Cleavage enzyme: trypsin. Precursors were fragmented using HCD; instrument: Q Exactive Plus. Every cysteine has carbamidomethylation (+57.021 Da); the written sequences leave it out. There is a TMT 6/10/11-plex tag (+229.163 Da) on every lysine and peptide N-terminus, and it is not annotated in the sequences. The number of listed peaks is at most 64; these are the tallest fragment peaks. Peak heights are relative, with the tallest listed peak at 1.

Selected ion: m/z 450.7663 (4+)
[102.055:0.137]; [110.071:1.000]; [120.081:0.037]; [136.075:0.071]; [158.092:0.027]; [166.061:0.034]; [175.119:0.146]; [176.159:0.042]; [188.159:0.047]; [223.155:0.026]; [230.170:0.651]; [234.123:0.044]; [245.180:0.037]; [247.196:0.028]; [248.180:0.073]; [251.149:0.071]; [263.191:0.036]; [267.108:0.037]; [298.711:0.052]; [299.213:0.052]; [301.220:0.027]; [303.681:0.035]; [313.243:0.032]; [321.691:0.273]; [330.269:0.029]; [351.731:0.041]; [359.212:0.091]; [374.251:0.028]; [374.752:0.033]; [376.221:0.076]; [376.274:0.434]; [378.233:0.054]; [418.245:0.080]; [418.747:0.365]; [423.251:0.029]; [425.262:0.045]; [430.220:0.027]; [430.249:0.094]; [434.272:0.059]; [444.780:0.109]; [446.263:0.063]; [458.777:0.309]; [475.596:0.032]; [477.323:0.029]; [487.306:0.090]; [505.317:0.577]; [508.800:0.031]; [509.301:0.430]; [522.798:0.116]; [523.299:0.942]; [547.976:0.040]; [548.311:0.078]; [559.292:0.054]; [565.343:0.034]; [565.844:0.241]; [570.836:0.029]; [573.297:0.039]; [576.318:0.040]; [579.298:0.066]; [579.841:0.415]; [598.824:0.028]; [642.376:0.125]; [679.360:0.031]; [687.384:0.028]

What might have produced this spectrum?
EAEKELHEK
Estimated confidence: almost certain, 99%
Not ruled out: none

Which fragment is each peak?
imm(E)	102.055
imm(H)	110.071
int(LH-CO)	223.155
intact tag	230.170
int(LH)	251.149
int(HE)	267.108
y3++	321.691
b1	359.212
y1	376.274
y4++	378.233
b2	430.249
precursor-H2O++++	446.263
b4++	458.777
b8+++	475.596
y2-H2O	487.306
y2	505.317
b5++	523.299
b3	559.292
b6-H2O++	570.836
b6++	579.841
y3	642.376
int(AEKE)	687.384

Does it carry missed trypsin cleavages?
The peptide has 1, after K4.

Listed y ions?
y1, y2, y3 and y4.

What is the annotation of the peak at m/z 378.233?
The annotation at m/z 378.233 is y4++, which stands for the last 4 residues (LHEK), charge 2+.

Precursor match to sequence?
From the calculated m/z, 450.7672, an error of -2.0 ppm follows.